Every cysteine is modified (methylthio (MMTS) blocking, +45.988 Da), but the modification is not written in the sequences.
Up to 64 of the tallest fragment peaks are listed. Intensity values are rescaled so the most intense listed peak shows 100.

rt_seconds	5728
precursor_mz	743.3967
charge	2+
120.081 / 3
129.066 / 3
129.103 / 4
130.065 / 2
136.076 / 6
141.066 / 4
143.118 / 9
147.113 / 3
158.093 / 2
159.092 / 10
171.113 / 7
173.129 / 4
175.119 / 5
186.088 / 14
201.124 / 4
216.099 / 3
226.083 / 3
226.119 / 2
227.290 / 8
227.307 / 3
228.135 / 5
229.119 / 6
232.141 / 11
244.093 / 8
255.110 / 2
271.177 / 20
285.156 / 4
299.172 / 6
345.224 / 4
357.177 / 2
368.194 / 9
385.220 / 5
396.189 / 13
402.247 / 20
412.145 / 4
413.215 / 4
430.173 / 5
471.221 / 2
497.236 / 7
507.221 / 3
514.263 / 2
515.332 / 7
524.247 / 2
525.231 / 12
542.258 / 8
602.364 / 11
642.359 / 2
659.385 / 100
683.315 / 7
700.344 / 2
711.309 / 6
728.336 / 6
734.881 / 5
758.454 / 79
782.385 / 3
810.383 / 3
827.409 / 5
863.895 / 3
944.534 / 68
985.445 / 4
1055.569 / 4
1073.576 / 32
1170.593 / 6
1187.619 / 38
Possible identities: {"AGGLNEWVGSIGLGR": "almost certain"}
Modifications: none
Molecular formula: C65H104N20O20
Theoretical neutral mass: 1484.7736 Da
Mass error: +3.5 ppm
Intensity explained: 87%
Bond coverage: 13 of 14
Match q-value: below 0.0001
Matched peaks: 175.119 -> y1; 232.141 -> y2; 345.224 -> y3; 402.247 -> y4; 515.332 -> y5; 602.364 -> y6; 659.385 -> y7; 758.454 -> y8; 944.534 -> y9; 1073.576 -> y10; 1187.619 -> y11; 129.066 -> b2; 186.088 -> b3; 299.172 -> b4; 413.215 -> b5; 542.258 -> b6; 728.336 -> b7; 827.409 -> b8; 385.220 -> y4-17; 642.359 -> y7-17; 1055.569 -> y10-18; 1170.593 -> y11-17; 396.189 -> b5-17; 524.247 -> b6-18; 525.231 -> b6-17; 711.309 -> b7-17; 810.383 -> b8-17; 158.093 -> a3; 271.177 -> a4; 514.263 -> a6; 700.344 -> a7; 734.881 -> prec-17^2; 143.118 -> internal GL-28; 171.113 -> internal GL; 173.129 -> internal SI-28; 201.124 -> internal SI; 216.099 -> internal NE-28; 226.083 -> internal NE-18; 228.135 -> internal LN; 244.093 -> internal NE; 285.156 -> internal GLN; 357.177 -> internal LNE; 430.173 -> internal NEW; 159.092 -> immonium W

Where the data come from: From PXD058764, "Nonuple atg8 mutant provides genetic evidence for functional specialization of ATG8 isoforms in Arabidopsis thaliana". Sample from Arabidopsis thaliana. The sample: strain: Col-0; material: seedlings, 7-day-old; extract: streptavidin pull-down of biotinylated proteins, on-bead trypsin digest. The peptides result from digestion with trypsin. The fragmentation method was HCD, and the measurements were made on Orbitrap Exploris 480.